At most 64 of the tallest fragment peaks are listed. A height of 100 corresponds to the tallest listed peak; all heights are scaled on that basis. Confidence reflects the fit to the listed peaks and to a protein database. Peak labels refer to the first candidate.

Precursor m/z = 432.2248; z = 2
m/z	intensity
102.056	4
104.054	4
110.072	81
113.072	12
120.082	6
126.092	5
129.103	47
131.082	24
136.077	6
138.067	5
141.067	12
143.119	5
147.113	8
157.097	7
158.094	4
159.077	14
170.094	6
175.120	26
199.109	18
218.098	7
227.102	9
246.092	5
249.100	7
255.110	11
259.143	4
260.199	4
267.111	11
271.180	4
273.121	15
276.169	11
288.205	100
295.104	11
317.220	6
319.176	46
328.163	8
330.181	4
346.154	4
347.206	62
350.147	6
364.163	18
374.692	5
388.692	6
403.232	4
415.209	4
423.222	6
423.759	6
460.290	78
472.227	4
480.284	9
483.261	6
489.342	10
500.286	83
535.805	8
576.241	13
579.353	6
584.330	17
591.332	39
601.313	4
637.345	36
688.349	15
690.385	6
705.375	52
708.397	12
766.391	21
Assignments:
imm(M) 104.054
a2 131.082
b2-H2O 141.067
y1-NH3 158.094
b2 159.077
y1 175.120
b3-H2O 255.110
y2-NH3 259.143
b3 273.121
y2 276.169
y3-NH3 330.181
y3 347.206
precursor-H2O^2 423.222
y4 460.290
y5 591.332
y6-NH3 688.349
y6 705.375
Proposed peptides:
1) GTNMLATR (very strong, 99%)
Formula: C34H62N12O12S
Calculated mass: 862.4331 Da
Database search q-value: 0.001
Source protein: Peptidase M15C domain-containing protein (C3Y92_13760, A0A4P6HQ25)
Position in protein: 220-227
Measured neutral mass: 862.435 Da

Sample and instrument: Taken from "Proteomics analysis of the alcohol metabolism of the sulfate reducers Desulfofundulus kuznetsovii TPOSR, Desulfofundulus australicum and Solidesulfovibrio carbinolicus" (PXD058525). Sample conditions: material: cells; genotype: wild type; treatment: electron donor: methanol; dose: 20 mM; medium: sulfate basal medium with cobalt and vitamin B12; time: mid-exponential phase. The enzyme used for digestion was trypsin. Fragment spectra were generated by HCD and measured on Orbitrap Exploris 480.